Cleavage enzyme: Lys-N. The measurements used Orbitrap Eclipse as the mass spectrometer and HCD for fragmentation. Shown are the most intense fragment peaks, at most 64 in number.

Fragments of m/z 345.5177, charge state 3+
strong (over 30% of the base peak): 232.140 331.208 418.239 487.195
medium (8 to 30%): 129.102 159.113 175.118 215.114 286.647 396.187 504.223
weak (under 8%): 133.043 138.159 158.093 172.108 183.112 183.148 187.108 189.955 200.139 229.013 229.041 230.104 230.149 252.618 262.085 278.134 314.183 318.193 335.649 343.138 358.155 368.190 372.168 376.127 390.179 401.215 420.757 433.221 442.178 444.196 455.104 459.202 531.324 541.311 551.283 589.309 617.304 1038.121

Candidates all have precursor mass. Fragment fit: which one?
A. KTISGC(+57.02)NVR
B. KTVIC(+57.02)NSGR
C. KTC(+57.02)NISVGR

C: KTC(+57.02)NISVGR. Looking at matched b and y ions, we get 2 for A, 4 for B and 10 for C.

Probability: 99%
Peak assignments:
m/z 133.043: C(cam) immonium
m/z 158.093: y1-NH3+
m/z 159.113: int(SV-CO)
m/z 175.118: y1+
m/z 187.108: int(SV)
m/z 215.114: y2-NH3+
m/z 230.149: b2+
m/z 232.140: y2+
m/z 252.618: b4++
m/z 262.085: int(TC(+57.02))
m/z 314.183: y3-NH3+
m/z 331.208: y3+
m/z 372.168: b3-H2O+
m/z 376.127: int(TC(+57.02)N)
m/z 390.179: b3+
m/z 401.215: y4-NH3+
m/z 418.239: y4+
m/z 487.195: b4-NH3+
m/z 504.223: b4+
m/z 531.324: y5+
m/z 589.309: a5+
m/z 617.304: b5+